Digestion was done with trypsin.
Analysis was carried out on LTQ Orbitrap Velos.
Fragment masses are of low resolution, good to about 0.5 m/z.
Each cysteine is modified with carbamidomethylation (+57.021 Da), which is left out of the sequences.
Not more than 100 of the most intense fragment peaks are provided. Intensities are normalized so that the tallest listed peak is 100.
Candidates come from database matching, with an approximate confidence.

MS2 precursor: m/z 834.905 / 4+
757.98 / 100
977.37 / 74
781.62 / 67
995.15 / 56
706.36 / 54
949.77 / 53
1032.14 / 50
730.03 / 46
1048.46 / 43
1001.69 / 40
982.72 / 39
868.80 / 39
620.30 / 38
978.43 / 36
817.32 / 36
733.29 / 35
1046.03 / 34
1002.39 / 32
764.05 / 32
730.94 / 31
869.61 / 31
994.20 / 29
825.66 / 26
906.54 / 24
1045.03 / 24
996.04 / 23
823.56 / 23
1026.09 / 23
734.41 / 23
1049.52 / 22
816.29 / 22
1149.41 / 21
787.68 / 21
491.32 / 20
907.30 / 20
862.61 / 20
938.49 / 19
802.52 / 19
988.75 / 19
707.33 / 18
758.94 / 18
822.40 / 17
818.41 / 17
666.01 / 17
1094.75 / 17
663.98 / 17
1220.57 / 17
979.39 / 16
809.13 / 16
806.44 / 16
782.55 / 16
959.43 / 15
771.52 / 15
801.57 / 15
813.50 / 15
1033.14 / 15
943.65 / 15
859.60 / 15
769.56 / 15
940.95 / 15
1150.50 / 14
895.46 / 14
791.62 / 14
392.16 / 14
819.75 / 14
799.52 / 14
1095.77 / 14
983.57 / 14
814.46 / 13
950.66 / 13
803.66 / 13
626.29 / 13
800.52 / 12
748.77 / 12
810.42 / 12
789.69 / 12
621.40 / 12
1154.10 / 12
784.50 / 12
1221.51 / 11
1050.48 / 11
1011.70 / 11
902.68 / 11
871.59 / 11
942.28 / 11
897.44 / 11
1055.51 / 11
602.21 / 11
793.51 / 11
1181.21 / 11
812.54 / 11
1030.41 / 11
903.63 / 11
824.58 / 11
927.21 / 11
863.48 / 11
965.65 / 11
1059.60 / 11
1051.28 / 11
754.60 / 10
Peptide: DKLSAITDWSAENVHHAIQATADELEVGMGK
ID confidence: high
Could also be: none close
Formula: C143H226N40O50S
Theoretical neutral mass: 3335.6092 Da
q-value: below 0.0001
Fragment assignments: y4+ 392.16 | y5+ 491.32 | y6+ 620.30 | y6+ M+1 621.40 | b19+++ 706.36 | b20+++ 730.03 | y7+ 733.29 | b24+++ 868.80 | b17++ 938.49 | b26+++ 949.77 | y9+ 977.37 | y9+ M+1 978.43 | b27+++ 982.72 | b18++ 995.15 | b28+++ or y19-H2O++ 1001.69 | b9+ or y10-H2O+ 1030.41 | y29+++ 1032.14 | y10+ 1048.46 | y10+ M+1 1049.52 | b20++ 1094.75 | y11+ 1149.41 | y11+ M+1 1150.50 | y22++ 1154.10 | y12+ 1220.57 | y12+ M+1 1221.51